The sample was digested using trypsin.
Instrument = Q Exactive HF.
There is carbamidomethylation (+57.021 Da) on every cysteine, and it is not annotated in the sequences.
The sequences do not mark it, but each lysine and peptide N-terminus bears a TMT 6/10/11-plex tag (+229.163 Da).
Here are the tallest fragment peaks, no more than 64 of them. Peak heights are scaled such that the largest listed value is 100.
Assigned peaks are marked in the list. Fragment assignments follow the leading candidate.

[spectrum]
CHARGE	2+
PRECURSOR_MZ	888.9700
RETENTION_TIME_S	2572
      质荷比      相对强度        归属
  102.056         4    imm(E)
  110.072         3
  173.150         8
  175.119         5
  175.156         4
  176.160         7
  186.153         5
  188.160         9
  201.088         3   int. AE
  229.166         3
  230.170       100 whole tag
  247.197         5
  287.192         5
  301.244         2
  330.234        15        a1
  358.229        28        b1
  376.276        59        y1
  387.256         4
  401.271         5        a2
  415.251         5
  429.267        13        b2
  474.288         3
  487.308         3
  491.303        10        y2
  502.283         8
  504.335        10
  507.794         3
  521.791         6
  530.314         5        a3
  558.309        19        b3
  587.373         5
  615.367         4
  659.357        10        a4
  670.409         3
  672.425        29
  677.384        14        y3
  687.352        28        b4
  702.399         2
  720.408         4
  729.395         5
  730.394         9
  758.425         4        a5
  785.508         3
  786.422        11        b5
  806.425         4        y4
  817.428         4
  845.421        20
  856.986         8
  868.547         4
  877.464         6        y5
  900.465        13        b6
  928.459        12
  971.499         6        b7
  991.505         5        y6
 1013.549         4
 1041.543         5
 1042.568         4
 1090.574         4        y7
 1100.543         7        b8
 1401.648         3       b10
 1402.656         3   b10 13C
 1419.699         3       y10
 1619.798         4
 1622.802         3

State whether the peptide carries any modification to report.
No reportable modification.

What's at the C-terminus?
That is lysine (K).

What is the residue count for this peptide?
Number of residues: 11.

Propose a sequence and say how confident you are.
QAEEVNAEWDK, probable, 90%

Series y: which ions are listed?
y1, y2, y3, y4, y5, y6, y7 and y10.

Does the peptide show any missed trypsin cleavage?
None.

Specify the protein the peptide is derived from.
Dystrophin (Dmd, P11531), residues 2900 to 2910.